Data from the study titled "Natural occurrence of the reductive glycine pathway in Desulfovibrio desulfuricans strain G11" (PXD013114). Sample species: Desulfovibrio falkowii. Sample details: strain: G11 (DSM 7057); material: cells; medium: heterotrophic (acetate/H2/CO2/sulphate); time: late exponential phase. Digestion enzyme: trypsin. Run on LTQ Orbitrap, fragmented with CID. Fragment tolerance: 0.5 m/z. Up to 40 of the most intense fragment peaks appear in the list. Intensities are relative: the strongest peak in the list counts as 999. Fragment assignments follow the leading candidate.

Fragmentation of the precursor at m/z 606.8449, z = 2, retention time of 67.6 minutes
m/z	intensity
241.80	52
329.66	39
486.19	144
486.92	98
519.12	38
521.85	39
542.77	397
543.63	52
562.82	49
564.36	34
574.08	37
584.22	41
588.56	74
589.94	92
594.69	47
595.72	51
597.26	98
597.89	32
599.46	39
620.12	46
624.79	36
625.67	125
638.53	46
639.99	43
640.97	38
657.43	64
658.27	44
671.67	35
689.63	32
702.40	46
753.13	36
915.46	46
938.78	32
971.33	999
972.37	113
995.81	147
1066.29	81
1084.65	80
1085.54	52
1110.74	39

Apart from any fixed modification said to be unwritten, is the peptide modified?
None to report.

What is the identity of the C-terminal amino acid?
K, lysine.

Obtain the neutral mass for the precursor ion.
It comes to 1211.675 Da, via (m/z − 1.00728) × 2.

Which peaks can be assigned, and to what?
- 971.33: y9+
- 486.19: y9++
- 1084.65: y10+ +L
- 542.77: y10++
- 638.53: b6+
- 1066.29: b10+
- 597.89: parent-H2O++
- 972.37: y9+ isotope
- 1085.54: y10+ isotope

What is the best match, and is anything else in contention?
* KLPALDDELAK (99%)